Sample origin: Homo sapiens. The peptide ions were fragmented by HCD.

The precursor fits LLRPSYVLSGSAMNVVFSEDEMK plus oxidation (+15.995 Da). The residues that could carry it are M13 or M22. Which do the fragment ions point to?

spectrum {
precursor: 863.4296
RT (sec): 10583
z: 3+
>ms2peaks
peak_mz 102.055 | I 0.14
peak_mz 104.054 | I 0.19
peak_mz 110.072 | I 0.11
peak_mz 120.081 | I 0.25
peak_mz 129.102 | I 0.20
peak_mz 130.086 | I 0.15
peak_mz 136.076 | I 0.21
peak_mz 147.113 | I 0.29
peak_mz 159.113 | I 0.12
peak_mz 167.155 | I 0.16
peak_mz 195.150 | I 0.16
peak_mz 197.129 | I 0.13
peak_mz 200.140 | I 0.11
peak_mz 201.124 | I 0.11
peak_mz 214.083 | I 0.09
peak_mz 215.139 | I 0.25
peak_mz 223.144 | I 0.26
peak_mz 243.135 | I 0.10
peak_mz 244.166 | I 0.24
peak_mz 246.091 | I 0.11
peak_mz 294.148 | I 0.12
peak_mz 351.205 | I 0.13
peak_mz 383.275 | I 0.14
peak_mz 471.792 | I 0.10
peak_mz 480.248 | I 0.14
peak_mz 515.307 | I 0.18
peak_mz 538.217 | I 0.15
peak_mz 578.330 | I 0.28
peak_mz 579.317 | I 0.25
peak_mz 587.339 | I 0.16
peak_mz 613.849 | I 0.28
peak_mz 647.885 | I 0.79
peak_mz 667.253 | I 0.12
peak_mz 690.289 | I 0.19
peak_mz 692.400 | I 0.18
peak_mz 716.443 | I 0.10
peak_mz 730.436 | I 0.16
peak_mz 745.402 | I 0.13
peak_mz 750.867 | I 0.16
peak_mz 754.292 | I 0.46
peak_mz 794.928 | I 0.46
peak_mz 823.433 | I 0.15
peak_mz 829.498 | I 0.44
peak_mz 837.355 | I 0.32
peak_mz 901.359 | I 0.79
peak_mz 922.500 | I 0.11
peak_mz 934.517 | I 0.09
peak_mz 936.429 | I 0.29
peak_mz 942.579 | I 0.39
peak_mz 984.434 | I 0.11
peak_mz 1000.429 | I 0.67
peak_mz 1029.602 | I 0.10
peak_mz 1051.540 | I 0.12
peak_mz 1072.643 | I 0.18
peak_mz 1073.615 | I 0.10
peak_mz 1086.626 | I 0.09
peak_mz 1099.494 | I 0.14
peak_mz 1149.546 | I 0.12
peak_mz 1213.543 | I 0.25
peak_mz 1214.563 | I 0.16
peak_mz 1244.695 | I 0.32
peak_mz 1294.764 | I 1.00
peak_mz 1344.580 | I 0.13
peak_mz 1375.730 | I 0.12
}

The modification sits at M22, so the peptide is LLRPSYVLSGSAMNVVFSEDEM(+15.99)K. The observation of y6 at 754.292, y7 at 901.359 and y8 at 1000.429 is consistent with M22 and inconsistent with M13.

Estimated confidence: 99%
Annotation: 147.113 is y1 +K; 294.148 is y2 +M(+15.99); 538.217 is y4 +DE; 667.253 is y5 +E; 754.292 is y6 +S; 901.359 is y7 +F; 1000.429 is y8 +V; 1099.494 is y9 +V; 1213.543 is y10 +N; 1344.580 is y11 +M; 383.275 is b3 +LLR; 730.436 is b6 +PSY; 829.498 is b7 +V; 942.579 is b8 +L; 471.792 is b8^2; 1029.602 is b9 +S; 515.307 is b9^2; 1086.626 is b10 +G; 587.339 is b11^2 +S; 1244.695 is b12 +A; 1375.730 is b13 +M; 745.402 is b14^2 +N; 794.928 is b15^2 +V; 129.102 is y1-H2O; 130.086 is y1-NH3; 690.289 is y6-CH4SO; 936.429 is y8-CH4SO; 1149.546 is y10-CH4SO; 578.330 is b11-H2O^2; 613.849 is b12-H2O^2; 201.124 is internal-LS; 246.091 is internal-MN; 102.055 is immonium E; 104.054 is immonium M; 120.081 is immonium F; 136.076 is immonium Y